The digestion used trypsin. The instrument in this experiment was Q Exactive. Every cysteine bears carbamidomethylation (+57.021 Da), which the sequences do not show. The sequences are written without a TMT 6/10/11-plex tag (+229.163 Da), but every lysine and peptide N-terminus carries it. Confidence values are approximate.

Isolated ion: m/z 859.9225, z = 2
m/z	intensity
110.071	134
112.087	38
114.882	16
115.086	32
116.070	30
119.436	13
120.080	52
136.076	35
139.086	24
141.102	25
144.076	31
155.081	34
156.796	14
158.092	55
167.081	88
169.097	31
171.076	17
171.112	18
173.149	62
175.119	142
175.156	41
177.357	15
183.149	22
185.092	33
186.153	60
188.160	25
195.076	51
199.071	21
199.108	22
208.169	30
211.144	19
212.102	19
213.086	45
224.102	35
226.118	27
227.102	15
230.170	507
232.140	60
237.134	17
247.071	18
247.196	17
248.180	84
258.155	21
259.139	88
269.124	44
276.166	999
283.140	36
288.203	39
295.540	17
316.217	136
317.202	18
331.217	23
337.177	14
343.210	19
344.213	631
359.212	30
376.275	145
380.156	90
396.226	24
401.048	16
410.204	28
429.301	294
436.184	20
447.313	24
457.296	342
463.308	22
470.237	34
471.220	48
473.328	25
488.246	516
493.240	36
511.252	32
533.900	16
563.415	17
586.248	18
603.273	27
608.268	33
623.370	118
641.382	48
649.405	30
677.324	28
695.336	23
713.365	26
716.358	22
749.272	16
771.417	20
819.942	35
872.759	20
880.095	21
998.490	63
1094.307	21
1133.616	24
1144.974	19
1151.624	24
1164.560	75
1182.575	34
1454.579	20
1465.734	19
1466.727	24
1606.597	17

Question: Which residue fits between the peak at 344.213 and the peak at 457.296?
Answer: With a residue mass of 113.084, leucine or isoleucine (L/I) matches the gap of 113.083.

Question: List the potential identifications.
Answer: NIPS(+79.97)PGQLDPDTR (confident, 99%)

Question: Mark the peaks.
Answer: {"112.087": "R-NH3 immonium", "155.081": "internal-PG", "158.092": "y1-NH3", "175.119": "y1", "183.149": "internal-IP-CO", "185.092": "internal-DP-CO", "211.144": "internal-IP", "213.086": "internal-DP", "230.170": "tag ion", "258.155": "y2-H2O", "259.139": "y2-NH3", "276.166": "y2", "283.140": "internal-PGQ", "316.217": "a1", "344.213": "b1", "396.226": "internal-PGQL", "429.301": "a2", "457.296": "b2", "470.237": "y4-H2O", "471.220": "y4-NH3", "488.246": "y4", "511.252": "internal-PGQLD", "586.248": "y5-NH3", "603.273": "y5", "623.370": "b4-H3PO4", "716.358": "y6", "998.490": "y9", "1133.616": "b9-H3PO4", "1164.560": "y11-H3PO4"}

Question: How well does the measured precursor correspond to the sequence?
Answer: The theoretical value, m/z 859.9192, yields a relative error of +3.8 ppm.

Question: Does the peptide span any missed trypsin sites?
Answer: No missed cleavages.

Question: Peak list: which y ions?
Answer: y1, y2, y4, y5, y6 and y9.

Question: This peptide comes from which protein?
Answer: Chromodomain-helicase-DNA-binding protein 7 (CHD7, Q9P2D1), residues 2556 to 2568.